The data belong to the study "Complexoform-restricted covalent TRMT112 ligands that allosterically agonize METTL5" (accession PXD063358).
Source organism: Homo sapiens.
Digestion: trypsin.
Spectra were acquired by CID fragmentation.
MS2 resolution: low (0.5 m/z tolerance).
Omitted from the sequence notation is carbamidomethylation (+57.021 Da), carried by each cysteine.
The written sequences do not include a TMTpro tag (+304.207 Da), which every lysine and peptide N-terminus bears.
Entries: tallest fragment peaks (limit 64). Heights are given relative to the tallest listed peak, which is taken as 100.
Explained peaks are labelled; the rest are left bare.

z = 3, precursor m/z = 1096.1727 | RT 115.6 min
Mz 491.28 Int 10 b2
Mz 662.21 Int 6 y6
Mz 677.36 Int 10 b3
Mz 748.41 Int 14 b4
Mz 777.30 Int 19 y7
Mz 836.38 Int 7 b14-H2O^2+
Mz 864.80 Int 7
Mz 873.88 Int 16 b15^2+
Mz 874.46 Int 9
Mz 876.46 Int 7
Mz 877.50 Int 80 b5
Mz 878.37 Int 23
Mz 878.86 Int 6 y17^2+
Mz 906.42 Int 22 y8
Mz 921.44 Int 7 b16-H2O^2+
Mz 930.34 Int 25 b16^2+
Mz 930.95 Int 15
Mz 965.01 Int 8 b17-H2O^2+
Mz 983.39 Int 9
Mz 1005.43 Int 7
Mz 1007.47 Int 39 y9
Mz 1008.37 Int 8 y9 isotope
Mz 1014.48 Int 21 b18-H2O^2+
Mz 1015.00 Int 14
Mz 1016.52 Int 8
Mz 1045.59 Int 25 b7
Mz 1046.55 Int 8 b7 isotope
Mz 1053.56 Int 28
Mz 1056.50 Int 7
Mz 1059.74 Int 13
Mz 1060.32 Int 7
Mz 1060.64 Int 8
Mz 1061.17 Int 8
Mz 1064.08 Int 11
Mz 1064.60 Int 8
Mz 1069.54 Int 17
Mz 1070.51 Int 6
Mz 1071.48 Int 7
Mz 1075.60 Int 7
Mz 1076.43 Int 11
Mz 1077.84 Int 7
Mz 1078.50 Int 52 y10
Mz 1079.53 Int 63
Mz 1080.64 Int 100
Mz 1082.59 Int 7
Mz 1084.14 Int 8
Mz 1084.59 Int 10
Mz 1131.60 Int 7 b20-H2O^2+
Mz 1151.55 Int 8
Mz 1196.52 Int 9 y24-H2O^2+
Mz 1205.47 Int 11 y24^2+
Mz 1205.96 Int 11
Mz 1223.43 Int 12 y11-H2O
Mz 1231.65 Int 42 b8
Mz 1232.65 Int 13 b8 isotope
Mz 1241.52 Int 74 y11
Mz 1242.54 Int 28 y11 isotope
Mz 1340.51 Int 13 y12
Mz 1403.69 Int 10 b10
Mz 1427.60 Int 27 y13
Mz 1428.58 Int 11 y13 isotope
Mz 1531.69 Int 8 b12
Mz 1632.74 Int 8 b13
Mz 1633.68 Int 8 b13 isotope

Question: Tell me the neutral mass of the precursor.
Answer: First m/z − 1.00728, then × 3: 3285.496 Da.

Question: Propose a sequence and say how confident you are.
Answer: SVWAEPAWGDGATGGLSVYATEDDEGDAR
Match confidence: 0.99
Other candidates: none found